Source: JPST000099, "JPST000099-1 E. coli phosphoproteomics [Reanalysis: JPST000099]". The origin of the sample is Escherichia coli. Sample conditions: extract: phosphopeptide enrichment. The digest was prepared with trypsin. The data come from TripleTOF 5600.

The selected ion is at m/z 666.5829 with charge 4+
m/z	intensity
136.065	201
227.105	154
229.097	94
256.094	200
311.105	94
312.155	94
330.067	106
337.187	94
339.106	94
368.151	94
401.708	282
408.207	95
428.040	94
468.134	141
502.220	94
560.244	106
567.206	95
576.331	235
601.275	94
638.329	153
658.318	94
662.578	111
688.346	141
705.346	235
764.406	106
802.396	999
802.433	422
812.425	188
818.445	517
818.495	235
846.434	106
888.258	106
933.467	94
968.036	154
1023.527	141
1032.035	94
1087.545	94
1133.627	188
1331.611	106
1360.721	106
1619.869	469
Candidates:
1. NNGSEVQSLDPH(+57.02)KIEGVPESNISR (speculative, 25%)
Observed mass: 2662.302 Da
Annotated peaks:
802.396: y7
1619.869: y14
401.708: y7^2
705.346: y6
812.425: y22^3
688.346: y18^3
1023.527: y18-NH3^2
764.406: y20^3
229.097: b2
1032.035: y18^2
1087.545: y10